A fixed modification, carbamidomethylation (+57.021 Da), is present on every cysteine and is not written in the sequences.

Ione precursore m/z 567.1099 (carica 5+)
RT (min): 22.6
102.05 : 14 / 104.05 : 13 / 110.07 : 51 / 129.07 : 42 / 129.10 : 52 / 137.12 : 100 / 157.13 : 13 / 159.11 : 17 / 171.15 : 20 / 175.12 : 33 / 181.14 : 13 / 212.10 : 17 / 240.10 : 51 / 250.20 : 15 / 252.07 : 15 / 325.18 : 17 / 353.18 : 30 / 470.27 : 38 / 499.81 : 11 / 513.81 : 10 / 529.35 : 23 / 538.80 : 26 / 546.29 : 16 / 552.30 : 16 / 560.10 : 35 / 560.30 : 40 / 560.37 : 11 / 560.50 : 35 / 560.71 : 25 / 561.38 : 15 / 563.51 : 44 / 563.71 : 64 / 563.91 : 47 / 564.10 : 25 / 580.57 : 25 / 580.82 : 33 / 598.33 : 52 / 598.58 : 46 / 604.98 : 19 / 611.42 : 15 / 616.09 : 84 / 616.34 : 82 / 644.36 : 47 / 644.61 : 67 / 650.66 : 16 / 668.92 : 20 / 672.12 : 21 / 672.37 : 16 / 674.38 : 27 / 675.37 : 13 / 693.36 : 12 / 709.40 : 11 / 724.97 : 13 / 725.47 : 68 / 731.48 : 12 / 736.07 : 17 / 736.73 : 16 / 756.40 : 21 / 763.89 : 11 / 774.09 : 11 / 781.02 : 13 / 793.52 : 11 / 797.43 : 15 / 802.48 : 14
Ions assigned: 102.05 a1 | 110.07 imm H | 175.12 y1 | 240.10 b2-18 | 353.18 b3-18 | 470.27 y7^2+ | 538.80 y8^2+ | 546.29 y4 | 563.51 precursor-18^5+ | 563.71 precursor-17^5+ | 563.91 precursor-17^5+ M+1 | 564.10 precursor-17^5+ M+2 | 604.98 y14^3+ | 650.66 y15^3+ | 674.38 y5 | 693.36 y16^3+ | 709.40 y11^2+ | 736.07 y17^3+ | 763.89 b13-17^2+ | 797.43 y19^3+ | 802.48 y6
Suggested sequence: EQLAALKKHHEEEIVHHKKEIER
Confidence: 99%
Modifications: none | Elemental formula: C124H203N39O37 | Precursor error: -2.5 ppm | Cleavages seen: 12 of 22 | From protein: ATPase inhibitor, mitochondrial (ATP5IF1, Q9UII2) | Location: 65-87 | Organism: Homo sapiens | Order not shown by the fragments: E1-A4, A5-L6, H10-E12, E13-V15, E20-E22

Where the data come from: The specimen is from Homo sapiens. Proteolysis: trypsin. The fragments were produced by HCD.